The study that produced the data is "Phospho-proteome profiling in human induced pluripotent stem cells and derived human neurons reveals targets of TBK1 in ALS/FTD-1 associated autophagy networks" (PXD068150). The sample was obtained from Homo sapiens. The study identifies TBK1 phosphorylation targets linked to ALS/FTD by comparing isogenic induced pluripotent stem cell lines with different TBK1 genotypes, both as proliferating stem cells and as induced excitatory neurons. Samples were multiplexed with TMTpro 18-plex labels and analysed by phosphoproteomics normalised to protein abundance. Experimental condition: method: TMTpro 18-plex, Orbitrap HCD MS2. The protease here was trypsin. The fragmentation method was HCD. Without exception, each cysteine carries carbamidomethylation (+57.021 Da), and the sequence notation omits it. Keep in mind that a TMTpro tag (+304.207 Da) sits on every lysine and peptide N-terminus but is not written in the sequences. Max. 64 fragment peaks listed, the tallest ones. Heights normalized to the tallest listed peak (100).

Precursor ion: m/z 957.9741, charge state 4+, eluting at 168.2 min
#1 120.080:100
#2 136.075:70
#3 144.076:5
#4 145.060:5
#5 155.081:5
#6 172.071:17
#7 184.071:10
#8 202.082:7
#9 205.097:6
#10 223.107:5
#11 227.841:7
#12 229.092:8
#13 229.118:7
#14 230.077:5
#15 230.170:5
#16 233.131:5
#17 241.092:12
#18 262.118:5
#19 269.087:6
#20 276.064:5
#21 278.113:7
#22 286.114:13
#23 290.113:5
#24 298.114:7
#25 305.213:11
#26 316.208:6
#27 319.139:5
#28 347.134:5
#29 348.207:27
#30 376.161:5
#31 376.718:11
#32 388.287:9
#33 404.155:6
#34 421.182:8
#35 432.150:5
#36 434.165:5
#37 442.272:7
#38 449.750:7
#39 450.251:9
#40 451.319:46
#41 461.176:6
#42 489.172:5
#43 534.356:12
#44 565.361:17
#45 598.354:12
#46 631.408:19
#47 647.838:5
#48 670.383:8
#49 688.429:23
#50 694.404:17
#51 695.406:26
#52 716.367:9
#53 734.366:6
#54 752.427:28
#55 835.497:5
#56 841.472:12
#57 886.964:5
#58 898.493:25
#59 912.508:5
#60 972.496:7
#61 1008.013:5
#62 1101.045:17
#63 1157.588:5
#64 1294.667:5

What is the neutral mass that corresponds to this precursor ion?
3827.867 Da, obtained as 4 × (m/z − 1.00728).

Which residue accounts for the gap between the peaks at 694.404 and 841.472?
A difference of 147.068 is observed; it matches phenylalanine (F), residue mass 147.068.

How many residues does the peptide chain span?
29 residues in total.

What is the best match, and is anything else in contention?
#1 HIDIDPNNAHILDGNAADLQAECDAFENK (secure, 99%)

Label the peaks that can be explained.
451.319 y1; 565.361 y2; 694.404 y3; 841.472 y4; 912.508 y5; 442.272 b1; 670.383 b3; 898.493 b5; 449.750 b5(2+); 1294.667 b9; 647.838 b9(2+); 716.367 b10(2+); 886.964 b13(2+); 972.496 b15(2+); 1008.013 b16(2+); 1101.045 b18(2+); 734.366 b18(3+); 1157.588 b19(2+); 489.172 internal QAEC; 120.080 immonium F; 305.213 tag ion

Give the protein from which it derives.
Glucosamine-6-phosphate deaminase 2 (GNPDA2, Q8TDQ7), residues 96 to 124.

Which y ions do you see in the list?
y1, y2, y3, y4 and y5.

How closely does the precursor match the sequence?
The mass error is +0.1 ppm, as the calculated m/z is 957.9740.